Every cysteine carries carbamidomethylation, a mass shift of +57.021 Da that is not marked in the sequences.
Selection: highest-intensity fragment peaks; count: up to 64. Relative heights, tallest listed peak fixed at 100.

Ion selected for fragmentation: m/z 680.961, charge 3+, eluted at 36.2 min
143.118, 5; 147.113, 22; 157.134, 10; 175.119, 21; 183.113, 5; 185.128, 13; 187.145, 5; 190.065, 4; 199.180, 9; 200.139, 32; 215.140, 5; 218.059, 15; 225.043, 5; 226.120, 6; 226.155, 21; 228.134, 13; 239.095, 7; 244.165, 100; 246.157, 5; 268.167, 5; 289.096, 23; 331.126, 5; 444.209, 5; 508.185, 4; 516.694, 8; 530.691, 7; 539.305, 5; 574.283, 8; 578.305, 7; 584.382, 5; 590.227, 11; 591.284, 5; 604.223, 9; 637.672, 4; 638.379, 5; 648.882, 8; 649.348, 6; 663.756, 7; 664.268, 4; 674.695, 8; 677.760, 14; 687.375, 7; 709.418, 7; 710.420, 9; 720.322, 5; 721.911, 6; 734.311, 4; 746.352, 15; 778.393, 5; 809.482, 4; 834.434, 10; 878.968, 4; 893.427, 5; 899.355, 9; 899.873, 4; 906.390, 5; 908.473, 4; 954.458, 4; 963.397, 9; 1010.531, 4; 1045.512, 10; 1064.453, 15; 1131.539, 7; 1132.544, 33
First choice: CGACADKCHFFIGTGDPK (high, 90%)
Molecular formula: C86H129N25O27S3; Matched intensity: 38%; Protein match: Putative sulfite reductase-associated electron transfer protein DsrK (Moth_1606, Q2RI27); Organism: Moorella thermoacetica
Labelled peaks:
y_1: 147.113
a_2: 190.065
b_2: 218.059
y_2-H2O: 226.155
y_2: 244.165
b_3: 289.096
GTGD internal: 331.126
b_9²⁺: 530.691
y_6: 574.283
b_10²⁺: 604.223
b_11²⁺: 677.760
y_8: 834.434
b_16²⁺: 899.355

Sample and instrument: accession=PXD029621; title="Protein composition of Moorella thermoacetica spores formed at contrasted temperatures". Sample origin: Moorella thermoacetica ATCC 39073. Recorded for this sample: strain: ATCC 39073; material: spores; treatment: sporulation at 55 °C; medium: meat liver agar; extract: total spore protein extract. Digest: trypsin. Spectra from Exactive Plus, fragmentation method HCD.